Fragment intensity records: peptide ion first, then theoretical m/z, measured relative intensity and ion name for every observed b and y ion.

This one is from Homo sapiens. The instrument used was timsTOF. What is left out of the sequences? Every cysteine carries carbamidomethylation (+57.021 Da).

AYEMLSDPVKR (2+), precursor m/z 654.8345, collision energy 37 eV
pico m/z 235.108, int. 37 <b2>
pico m/z 364.150, int. 48 <b3>
pico m/z 499.335, int. 100 <y4>
pico m/z 608.275, int. 35 <b5>
pico m/z 614.362, int. 40 <y5>
pico m/z 695.307, int. 27 <b6>
pico m/z 701.394, int. 84 <y6>
pico m/z 814.478, int. 54 <y7>
pico m/z 945.519, int. 37 <y8>
pico m/z 1074.561, int. 31 <y9>

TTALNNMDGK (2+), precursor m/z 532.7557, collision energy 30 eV
pico m/z 450.202, int. 54 <y4>
pico m/z 564.245, int. 67 <y5>
pico m/z 678.288, int. 38 <y6>
pico m/z 746.350, int. 58 <b7>
pico m/z 791.372, int. 100 <y7>
pico m/z 862.409, int. 47 <y8>
pico m/z 918.399, int. 50 <b9>
pico m/z 963.456, int. 56 <y9>

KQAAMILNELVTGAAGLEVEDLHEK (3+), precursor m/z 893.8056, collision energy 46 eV
pico m/z 257.161, int. 96 <b2>
pico m/z 556.810, int. 36 <b10++>
pico m/z 606.344, int. 46 <b11++>
pico m/z 620.314, int. 83 <y11++>
pico m/z 643.360, int. 37 <b6>
pico m/z 655.833, int. 80 <y12++>
pico m/z 684.344, int. 68 <y13++>
pico m/z 998.479, int. 66 <y8>
pico m/z 999.529, int. 63 <b9>
pico m/z 1168.584, int. 43 <y10>
pico m/z 1310.659, int. 100 <y12>

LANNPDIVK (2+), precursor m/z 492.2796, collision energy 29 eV
pico m/z 474.292, int. 49 <y4>
pico m/z 571.345, int. 100 <y5>
pico m/z 625.294, int. 59 <b6>
pico m/z 685.388, int. 84 <y6>
pico m/z 799.431, int. 72 <y7>
pico m/z 870.468, int. 26 <y8>

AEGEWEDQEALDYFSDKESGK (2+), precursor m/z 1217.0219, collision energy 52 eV
pico m/z 548.304, int. 100 <y5>
pico m/z 573.230, int. 44 <b5>
pico m/z 750.363, int. 48 <y7>
pico m/z 817.300, int. 67 <b7>
pico m/z 1060.495, int. 27 <y9>
pico m/z 1145.438, int. 37 <b10>
pico m/z 1359.643, int. 30 <y12>

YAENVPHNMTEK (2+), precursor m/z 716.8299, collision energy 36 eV
pico m/z 478.193, int. 41 <b4>
pico m/z 508.244, int. 33 <y4>
pico m/z 577.262, int. 55 <b5>
pico m/z 622.286, int. 43 <y5>
pico m/z 674.314, int. 33 <b6>
pico m/z 759.345, int. 43 <y6>
pico m/z 811.373, int. 53 <b7>
pico m/z 856.398, int. 100 <y7>
pico m/z 925.416, int. 16 <b8>
pico m/z 955.467, int. 32 <y8>
pico m/z 1056.457, int. 33 <b9>
pico m/z 1069.510, int. 45 <y9>

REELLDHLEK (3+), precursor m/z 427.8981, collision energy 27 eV
pico m/z 389.239, int. 55 <y3>
pico m/z 415.194, int. 66 <b3>
pico m/z 447.227, int. 45 <b7++>
pico m/z 503.769, int. 30 <b8++>
pico m/z 526.298, int. 31 <y4>
pico m/z 528.278, int. 100 <b4>
pico m/z 568.291, int. 60 <b9++>
pico m/z 641.325, int. 38 <y5>
pico m/z 641.362, int. 68 <b5>
pico m/z 754.409, int. 21 <y6>
pico m/z 756.389, int. 46 <b6>
pico m/z 867.493, int. 36 <y7>
pico m/z 893.448, int. 13 <b7>
pico m/z 1125.579, int. 11 <y9>

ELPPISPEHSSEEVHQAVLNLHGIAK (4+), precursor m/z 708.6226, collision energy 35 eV
pico m/z 376.724, int. 95 <y7++>
pico m/z 525.314, int. 100 <y5>
pico m/z 582.348, int. 64 <y11++>
pico m/z 637.356, int. 70 <b6>
pico m/z 650.878, int. 62 <y12++>
pico m/z 752.441, int. 76 <y7>
pico m/z 766.367, int. 86 <b14++>
pico m/z 829.455, int. 75 <y15++>
pico m/z 865.525, int. 64 <y8>
pico m/z 916.487, int. 38 <y17++>
pico m/z 964.594, int. 53 <y9>
pico m/z 985.016, int. 41 <y18++>
pico m/z 1035.631, int. 53 <y10>
pico m/z 1141.580, int. 27 <y21++>
pico m/z 1198.122, int. 64 <y22++>

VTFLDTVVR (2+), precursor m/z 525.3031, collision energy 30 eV
pico m/z 474.303, int. 100 <y4>
pico m/z 589.330, int. 65 <y5>
pico m/z 702.414, int. 68 <y6>
pico m/z 849.483, int. 80 <y7>
pico m/z 950.531, int. 35 <y8>

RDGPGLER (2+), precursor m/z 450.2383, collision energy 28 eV
pico m/z 272.135, int. 46 <b2>
pico m/z 304.162, int. 43 <y2>
pico m/z 417.246, int. 41 <y3>
pico m/z 474.267, int. 36 <y4>
pico m/z 483.231, int. 62 <b5>
pico m/z 571.320, int. 47 <y5>
pico m/z 596.315, int. 51 <b6>
pico m/z 628.341, int. 100 <y6>
pico m/z 725.358, int. 15 <b7>
pico m/z 743.368, int. 67 <y7>

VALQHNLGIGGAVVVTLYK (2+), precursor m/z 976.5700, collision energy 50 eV
pico m/z 310.176, int. 61 <y2>
pico m/z 423.260, int. 100 <y3>
pico m/z 524.308, int. 50 <y4>
pico m/z 549.314, int. 38 <b5>
pico m/z 623.376, int. 38 <y5>
pico m/z 663.357, int. 61 <b6>
pico m/z 722.445, int. 69 <y6>
pico m/z 776.441, int. 28 <b7>
pico m/z 833.463, int. 54 <b8>
pico m/z 892.550, int. 24 <y8>
pico m/z 946.547, int. 45 <b9>
pico m/z 949.572, int. 25 <y9>
pico m/z 1006.593, int. 34 <y10>
pico m/z 1119.677, int. 30 <y11>
pico m/z 1176.699, int. 24 <y12>
pico m/z 1230.695, int. 26 <b13>
pico m/z 1289.783, int. 21 <y13>
pico m/z 1329.764, int. 6 <b14>

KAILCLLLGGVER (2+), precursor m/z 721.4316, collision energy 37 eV
pico m/z 313.223, int. 75 <b3>
pico m/z 426.307, int. 66 <b4>
pico m/z 460.251, int. 54 <y4>
pico m/z 517.273, int. 82 <y5>
pico m/z 586.338, int. 62 <b5>
pico m/z 630.357, int. 100 <y6>
pico m/z 699.422, int. 53 <b6>
pico m/z 743.441, int. 84 <y7>
pico m/z 812.506, int. 63 <b7>
pico m/z 856.525, int. 39 <y8>
pico m/z 925.590, int. 81 <b8>
pico m/z 982.612, int. 49 <b9>
pico m/z 1016.556, int. 31 <y9>
pico m/z 1129.640, int. 13 <y10>
pico m/z 1267.744, int. 43 <b12>
pico m/z 1313.761, int. 47 <y12>

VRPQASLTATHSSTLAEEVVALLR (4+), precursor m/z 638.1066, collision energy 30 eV
pico m/z 401.287, int. 17 <y3>
pico m/z 464.777, int. 100 <y8++>
pico m/z 472.324, int. 65 <y4>
pico m/z 571.393, int. 51 <y5>
pico m/z 639.357, int. 44 <b6>
pico m/z 670.461, int. 52 <y6>
pico m/z 719.376, int. 11 <b14++>
pico m/z 775.918, int. 42 <b15++>
pico m/z 799.504, int. 18 <y7>
pico m/z 811.436, int. 45 <b16++>
pico m/z 940.479, int. 61 <b18++>
pico m/z 999.583, int. 52 <y9>
pico m/z 1162.633, int. 27 <b11>